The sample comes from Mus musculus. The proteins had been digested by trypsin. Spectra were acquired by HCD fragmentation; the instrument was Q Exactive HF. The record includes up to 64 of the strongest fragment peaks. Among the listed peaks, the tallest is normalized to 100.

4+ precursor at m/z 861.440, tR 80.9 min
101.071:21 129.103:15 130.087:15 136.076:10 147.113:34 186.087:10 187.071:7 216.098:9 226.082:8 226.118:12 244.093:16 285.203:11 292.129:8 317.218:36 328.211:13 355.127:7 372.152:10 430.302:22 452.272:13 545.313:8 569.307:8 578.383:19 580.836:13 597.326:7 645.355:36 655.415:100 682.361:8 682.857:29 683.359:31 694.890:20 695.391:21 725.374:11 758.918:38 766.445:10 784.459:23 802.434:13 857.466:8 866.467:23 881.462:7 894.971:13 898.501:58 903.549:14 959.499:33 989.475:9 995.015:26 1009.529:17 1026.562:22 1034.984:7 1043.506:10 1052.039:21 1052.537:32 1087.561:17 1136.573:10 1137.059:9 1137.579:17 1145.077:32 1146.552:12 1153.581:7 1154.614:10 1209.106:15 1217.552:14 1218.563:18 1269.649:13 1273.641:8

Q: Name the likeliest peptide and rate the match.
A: RKPPVPLDWAEVQSQGEANADQQNEPQLGLK (99%)

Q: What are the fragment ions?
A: 147.11 [y1], 317.22 [y3], 430.30 [y4], 655.42 [y6], 328.21 [y6^2], 784.46 [y7], 898.50 [y8], 1026.56 [y9], 1154.61 [y10], 1269.65 [y11], 285.20 [b2], 578.38 [b5], 903.55 [b8], 452.27 [b8^2], 545.31 [b9^2], 580.84 [b10^2], 645.36 [b11^2], 694.89 [b12^2], 758.92 [b13^2], 802.43 [b14^2], 866.47 [b15^2], 894.97 [b16^2], 959.50 [b17^2], 995.02 [b18^2], 1052.04 [b19^2], 1087.56 [b20^2], 725.37 [b20^3], 1145.08 [b21^2], 1209.11 [b22^2], 129.10 [y1-H2O], 130.09 [y1-NH3], 766.45 [y7-H2O], 881.46 [y8-NH3], 1009.53 [y9-NH3], 1137.58 [y10-NH3], 569.31 [y10-NH3^2], 857.47 [b15-H2O^2], 1136.57 [b21-NH3^2], 186.09 [QG internal], 187.07 [GE internal], 216.10 [QS internal], 226.12 [PQ internal], 244.09 [DQ internal], 372.15 [DQQ internal], 101.07 [imm(Q)], 695.39 [b12^2 iso1], 1052.54 [b19^2 iso1]

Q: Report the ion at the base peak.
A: The peak at m/z 655.415 is the ion y6, which here means the last 6 residues (PQLGLK), charge 1+.

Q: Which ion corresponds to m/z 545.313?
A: That's b9^2 at m/z 545.313, in other words the first 9 residues (RKPPVPLDW), charge 2+.

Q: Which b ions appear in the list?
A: b2, b5, b8, b9, b10, b11, b12, b13, b14, b15, b16, b17, b18, b19, b20, b21 and b22.